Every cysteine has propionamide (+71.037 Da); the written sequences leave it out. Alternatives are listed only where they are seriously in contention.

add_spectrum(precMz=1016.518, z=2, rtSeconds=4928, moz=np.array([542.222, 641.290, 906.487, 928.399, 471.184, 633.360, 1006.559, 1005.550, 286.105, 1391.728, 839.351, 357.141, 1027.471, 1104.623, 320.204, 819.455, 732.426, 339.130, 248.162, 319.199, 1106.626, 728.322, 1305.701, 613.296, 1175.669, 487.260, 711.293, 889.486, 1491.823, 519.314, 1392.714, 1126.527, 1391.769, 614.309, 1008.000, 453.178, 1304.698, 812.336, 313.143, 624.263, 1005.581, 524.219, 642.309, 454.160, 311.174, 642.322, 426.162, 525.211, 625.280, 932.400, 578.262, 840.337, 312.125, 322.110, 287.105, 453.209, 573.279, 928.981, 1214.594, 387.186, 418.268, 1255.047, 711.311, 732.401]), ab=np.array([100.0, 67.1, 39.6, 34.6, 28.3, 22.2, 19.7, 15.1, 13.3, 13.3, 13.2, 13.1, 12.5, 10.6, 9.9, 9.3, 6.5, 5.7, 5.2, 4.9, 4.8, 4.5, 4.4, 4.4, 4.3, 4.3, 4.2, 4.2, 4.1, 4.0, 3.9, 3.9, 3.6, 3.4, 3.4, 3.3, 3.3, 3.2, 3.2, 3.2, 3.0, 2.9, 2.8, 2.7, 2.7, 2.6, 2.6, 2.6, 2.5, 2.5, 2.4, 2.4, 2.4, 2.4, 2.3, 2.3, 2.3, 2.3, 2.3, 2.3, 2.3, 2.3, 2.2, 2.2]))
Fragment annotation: y2 248.16, b2 286.11, y3 319.20, b3-H2O 339.13, b3 357.14, int AVSE 387.19, y4 418.27, b4-H2O 453.18, b4-NH3 454.16, b4 471.18, y5 519.31, b5-H2O 524.22, b5 542.22, a6 613.30, b6-NH3 624.26, y6 633.36, b6 641.29, b7-NH3 711.29, b7 728.32, y7 732.43, y8 819.46, b8-H2O 839.35, b8-NH3 840.34, y9 906.49, b9 928.40, y19-H2O 2+ 928.98, y10 1005.55, p-NH3 2+ 1008.00, b10 1027.47, y11 1104.62, b11 1126.53, y12 1175.67, y13 1304.70, y13 isotope 1305.70, y14 1391.73
Sequences that fit: {"(fo)-EQANAVSEAVVSSVNTVATK": "90%"}
PTMs: formylation on the N-terminus | Molecular formula: C84H142N24O34 | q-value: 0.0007 | Source protein: Gamma-synuclein (SNCG, O76070) | Order not shown by the fragments: E1-Q2, T19-K20

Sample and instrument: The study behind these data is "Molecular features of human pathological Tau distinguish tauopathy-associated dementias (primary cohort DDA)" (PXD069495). Taxon: Homo sapiens. Conditions of this sample: material: cerebral cortex; clinical group: chronic traumatic encephalopathy; extract: sarkosyl-insoluble fraction. Protein digestion was performed with trypsin. Spectrometer: timsTOF Pro.